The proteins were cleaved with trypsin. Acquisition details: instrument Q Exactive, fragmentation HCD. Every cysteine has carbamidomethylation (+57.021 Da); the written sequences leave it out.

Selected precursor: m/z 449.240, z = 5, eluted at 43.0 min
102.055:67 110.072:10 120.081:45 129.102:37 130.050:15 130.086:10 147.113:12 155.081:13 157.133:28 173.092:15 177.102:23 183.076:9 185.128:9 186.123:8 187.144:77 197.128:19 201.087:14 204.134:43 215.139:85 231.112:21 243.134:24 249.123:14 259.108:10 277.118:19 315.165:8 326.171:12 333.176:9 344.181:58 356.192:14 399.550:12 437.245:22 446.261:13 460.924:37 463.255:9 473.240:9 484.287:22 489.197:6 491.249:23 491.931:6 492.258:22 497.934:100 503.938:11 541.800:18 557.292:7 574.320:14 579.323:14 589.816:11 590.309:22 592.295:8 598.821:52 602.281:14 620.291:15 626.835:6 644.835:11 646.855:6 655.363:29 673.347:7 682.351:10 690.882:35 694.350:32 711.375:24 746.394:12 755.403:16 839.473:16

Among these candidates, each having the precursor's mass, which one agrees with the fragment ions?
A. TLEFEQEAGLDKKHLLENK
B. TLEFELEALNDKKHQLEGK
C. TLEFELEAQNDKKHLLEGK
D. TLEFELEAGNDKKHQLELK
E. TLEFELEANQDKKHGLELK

B (TLEFELEALNDKKHQLEGK). Looking at matched b and y ions, we get 5 for A, 22 for B, 14 for C, 11 for D and 11 for E.

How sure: secure
Ion assignments: 215.139 -> b_2 | 187.144 -> a_2 | 102.055 -> imm(E) | 344.181 -> b_3 | 598.821 -> y_10 2+ | 120.081 -> imm(F) | 204.134 -> y_2 | 129.102 -> y_1-H2O | 460.924 -> y_12 3+ | 690.882 -> y_12 2+ | 694.350 -> y_6-NH3 | 655.363 -> y_11 2+ | 157.133 -> int AL-CO | 711.375 -> y_6 | 243.134 -> int LE | 491.249 -> b_4 | 437.245 -> y_11 3+ | 590.309 -> y_10-NH3 2+ | 484.287 -> y_8 2+ | 197.128 -> b_2-H2O | 277.118 -> int EF | 541.800 -> y_9 2+ | 755.403 -> y_13 2+ | 839.473 -> y_7 | 620.291 -> b_5 | 173.092 -> int EA-CO | 574.320 -> y_5 | 356.192 -> y_6 2+ | 602.281 -> b_5-H2O | 249.123 -> int EF-CO | 201.087 -> int EA | 446.261 -> y_4 | 746.394 -> y_13-H2O 2+ | 147.113 -> y_1 | 399.550 -> y_10 3+ | 326.171 -> b_3-H2O | 503.938 -> y_13 3+ | 589.816 -> y_10-H2O 2+ | 259.108 -> int EF-H2O | 130.086 -> y_1-NH3 | 110.072 -> imm(H) | 333.176 -> y_3 | 463.255 -> a_4 | 183.076 -> int EA-H2O | 185.128 -> int AL | 473.240 -> b_4-H2O | 315.165 -> y_3-H2O | 186.123 -> y_2-H2O | 592.295 -> a_5 | 557.292 -> y_5-NH3 | 646.855 -> y_11-NH3 2+